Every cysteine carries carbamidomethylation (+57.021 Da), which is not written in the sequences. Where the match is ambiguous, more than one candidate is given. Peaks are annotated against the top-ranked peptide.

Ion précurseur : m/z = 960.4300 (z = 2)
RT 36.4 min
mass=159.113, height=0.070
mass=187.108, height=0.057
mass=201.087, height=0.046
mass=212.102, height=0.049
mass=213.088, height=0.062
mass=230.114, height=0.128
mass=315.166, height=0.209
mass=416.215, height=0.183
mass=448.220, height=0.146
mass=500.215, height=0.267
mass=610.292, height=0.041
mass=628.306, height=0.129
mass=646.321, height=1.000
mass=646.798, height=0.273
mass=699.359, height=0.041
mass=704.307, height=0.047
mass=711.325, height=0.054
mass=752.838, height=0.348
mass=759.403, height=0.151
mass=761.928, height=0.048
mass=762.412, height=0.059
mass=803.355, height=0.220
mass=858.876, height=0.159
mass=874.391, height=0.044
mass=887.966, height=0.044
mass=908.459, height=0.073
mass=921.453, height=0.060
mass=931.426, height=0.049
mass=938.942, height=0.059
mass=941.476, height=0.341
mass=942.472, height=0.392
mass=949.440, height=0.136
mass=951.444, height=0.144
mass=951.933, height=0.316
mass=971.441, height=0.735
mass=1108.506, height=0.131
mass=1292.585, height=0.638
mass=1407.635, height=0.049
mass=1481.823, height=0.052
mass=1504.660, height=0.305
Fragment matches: [(711.325, "y6"), (874.391, "y7 +Y"), (971.441, "y8 +P"), (1108.506, "y9 +H"), (1292.585, "y11 +PS"), (646.798, "y11++"), (704.307, "y12++ +D"), (1504.660, "y13 +P"), (752.838, "y13++"), (803.355, "y14++ +T"), (187.108, "b2 +SV"), (315.166, "b3 +Q"), (416.215, "b4 +T"), (949.440, "b9"), (858.876, "y15-NH3++"), (610.292, "b6-H2O"), (931.426, "b9-H2O"), (159.113, "a2"), (951.444, "precursor-H2O++"), (951.933, "precursor-NH3++"), (212.102, "internal-QT-H2O"), (213.088, "internal-PD"), (230.114, "internal-QT")]
Best hit: SVQTPDPSHPYGFSNMR - 0.90
PTMs: none
Molecular formula: C83H122N24O27S
Monoisotopic mass: 1918.8632 Da
Intensity explained: 60%
Bonds covered: 9 of 16
Precursor neutral mass: 1918.845 Da
Order not fixed by the main ion series: S1-V2, P7-S8, G12-R17

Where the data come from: Organism(s): Homo sapiens. Digestion protease: trypsin. Acquired with HCD fragmentation.